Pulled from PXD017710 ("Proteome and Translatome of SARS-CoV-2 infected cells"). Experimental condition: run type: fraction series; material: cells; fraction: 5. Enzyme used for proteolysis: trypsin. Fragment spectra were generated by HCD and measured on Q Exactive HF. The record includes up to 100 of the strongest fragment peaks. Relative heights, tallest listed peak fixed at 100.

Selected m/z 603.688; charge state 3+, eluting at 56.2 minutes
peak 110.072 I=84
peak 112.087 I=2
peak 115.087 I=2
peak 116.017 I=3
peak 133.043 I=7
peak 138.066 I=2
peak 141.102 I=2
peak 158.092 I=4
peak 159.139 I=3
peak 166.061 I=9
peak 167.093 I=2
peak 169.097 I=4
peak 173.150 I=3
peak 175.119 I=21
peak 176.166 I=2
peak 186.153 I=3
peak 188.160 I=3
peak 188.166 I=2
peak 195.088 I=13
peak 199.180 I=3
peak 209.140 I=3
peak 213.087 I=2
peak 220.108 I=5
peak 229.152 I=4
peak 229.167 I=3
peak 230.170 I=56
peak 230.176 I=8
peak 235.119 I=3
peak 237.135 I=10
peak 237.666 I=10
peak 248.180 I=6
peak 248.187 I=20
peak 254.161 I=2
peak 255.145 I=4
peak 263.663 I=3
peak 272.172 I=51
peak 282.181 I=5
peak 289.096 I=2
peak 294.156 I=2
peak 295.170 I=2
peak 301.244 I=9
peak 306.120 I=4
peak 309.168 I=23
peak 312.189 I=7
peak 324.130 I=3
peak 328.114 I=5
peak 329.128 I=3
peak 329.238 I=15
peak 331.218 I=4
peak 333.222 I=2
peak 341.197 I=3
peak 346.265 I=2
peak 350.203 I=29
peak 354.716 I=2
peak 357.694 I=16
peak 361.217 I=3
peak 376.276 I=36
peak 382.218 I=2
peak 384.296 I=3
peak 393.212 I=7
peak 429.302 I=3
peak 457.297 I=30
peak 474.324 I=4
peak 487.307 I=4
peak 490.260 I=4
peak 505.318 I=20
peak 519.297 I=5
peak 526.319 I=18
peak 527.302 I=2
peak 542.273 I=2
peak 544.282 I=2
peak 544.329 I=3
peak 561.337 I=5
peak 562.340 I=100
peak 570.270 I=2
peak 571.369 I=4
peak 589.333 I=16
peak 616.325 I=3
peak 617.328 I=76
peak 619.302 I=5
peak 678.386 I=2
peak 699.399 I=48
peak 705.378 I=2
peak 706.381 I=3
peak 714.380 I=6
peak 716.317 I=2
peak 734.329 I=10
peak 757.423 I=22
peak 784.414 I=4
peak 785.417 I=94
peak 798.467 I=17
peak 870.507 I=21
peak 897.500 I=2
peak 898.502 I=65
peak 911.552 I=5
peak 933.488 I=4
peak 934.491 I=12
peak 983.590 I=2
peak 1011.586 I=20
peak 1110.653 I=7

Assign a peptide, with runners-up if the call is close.
* (+229.16)-VQC(+57.02)PALIVHGEK(+229.16) - 0.99

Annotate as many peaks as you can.
m/z 376.276: y1 +K(+229.16)
m/z 505.318: y2 +E
m/z 562.340: y3 +G
m/z 699.399: y4 +H
m/z 350.203: y4(2+)
m/z 798.467: y5 +V
m/z 911.552: y6 +I
m/z 329.238: b1 +(+229.16)-V
m/z 457.297: b2 +Q
m/z 617.328: b3 +C(+57.02)
m/z 714.380: b4 +P
m/z 785.417: b5 +A
m/z 898.502: b6 +L
m/z 1011.586: b7 +I
m/z 1110.653: b8 +V
m/z 487.307: y2-18
m/z 544.329: y3-18
m/z 341.197: y4-18(2+)
m/z 301.244: a1
m/z 429.302: a2
m/z 589.333: a3
m/z 757.423: a5
m/z 870.507: a6
m/z 983.590: a7
m/z 141.102: internal-PA-28
m/z 167.093: internal-HG-28
m/z 169.097: internal-PA
m/z 195.088: internal-HG
m/z 209.140: internal-VH-28
m/z 237.135: internal-VH
m/z 282.181: internal-PAL
m/z 289.096: internal-QC(+57.02)
m/z 294.156: internal-VHG
m/z 306.120: internal-HGE-18
m/z 324.130: internal-HGE
m/z 329.128: internal-C(+57.02)PA
m/z 110.072: imm H
m/z 133.043: imm C(cam)
m/z 230.170: whole tag

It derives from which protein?
Serine hydrolase BPHL (BPHL, Q86WA6), residues 232 to 243.

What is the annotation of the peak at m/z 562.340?
The ion at m/z 562.340 is y3, corresponding to the last 3 residues (GEK), charge 1+.

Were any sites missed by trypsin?
Count: 0.

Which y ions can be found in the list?
y1, y2, y3, y4, y5 and y6.